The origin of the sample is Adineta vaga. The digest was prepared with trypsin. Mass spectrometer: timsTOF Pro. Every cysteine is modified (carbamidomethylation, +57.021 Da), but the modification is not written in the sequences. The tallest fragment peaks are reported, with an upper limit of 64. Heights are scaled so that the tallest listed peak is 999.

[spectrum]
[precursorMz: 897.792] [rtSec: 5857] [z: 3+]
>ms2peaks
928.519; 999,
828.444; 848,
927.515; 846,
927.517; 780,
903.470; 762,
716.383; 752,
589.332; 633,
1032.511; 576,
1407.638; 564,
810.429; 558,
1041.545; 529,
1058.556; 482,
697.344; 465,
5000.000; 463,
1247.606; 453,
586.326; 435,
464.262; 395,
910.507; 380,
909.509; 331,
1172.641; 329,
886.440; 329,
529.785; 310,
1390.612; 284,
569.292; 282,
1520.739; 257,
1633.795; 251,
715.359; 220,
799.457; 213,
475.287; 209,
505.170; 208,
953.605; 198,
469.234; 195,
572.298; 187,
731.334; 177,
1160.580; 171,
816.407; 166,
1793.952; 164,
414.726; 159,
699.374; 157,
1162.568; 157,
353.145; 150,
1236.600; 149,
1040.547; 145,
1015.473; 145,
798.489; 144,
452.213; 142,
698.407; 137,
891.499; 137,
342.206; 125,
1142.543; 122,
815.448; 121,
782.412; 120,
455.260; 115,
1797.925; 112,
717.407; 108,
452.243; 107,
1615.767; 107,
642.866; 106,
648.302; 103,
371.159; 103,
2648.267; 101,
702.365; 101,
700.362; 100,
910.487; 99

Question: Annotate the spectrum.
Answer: 475.29 y4, 589.33 y5 +N, 903.47 y7 +WQ, 452.24 y7++, 1032.51 y8 +E, 1160.58 y9 +Q, 1247.61 y10 +S, 1407.64 y11 +C, 1520.74 y12 +L, 1633.80 y13 +L, 586.33 b6, 715.36 b7 +E, 828.44 b8 +L, 927.52 b9 +V, 1058.56 b10 +M, 572.30 y5-NH3, 699.37 y6-H2O, 700.36 y6-NH3, 886.44 y7-NH3, 1015.47 y8-NH3, 1142.54 y9-H2O, 1390.61 y11-NH3, 1615.77 y13-H2O, 371.16 b4-NH3, 469.23 b5-H2O, 569.29 b6-NH3, 697.34 b7-H2O, 810.43 b8-H2O, 909.51 b9-H2O, 910.49 b9-NH3, 1040.55 b10-H2O, 1041.55 b10-NH3, 342.21 int. VEL, 505.17 int. CSQE, 910.51 b9-H2O isotope, 928.52 b9 isotope

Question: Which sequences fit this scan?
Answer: QTASVVELVMLLCSQEWQNSLQK
Estimated confidence: 99%

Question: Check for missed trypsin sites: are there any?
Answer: Zero.

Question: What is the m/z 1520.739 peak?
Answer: For m/z 1520.739, the assignment is y12: the last 12 residues (LCSQEWQNSLQK), charge 1+.

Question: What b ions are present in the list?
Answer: b6, b7, b8, b9 and b10.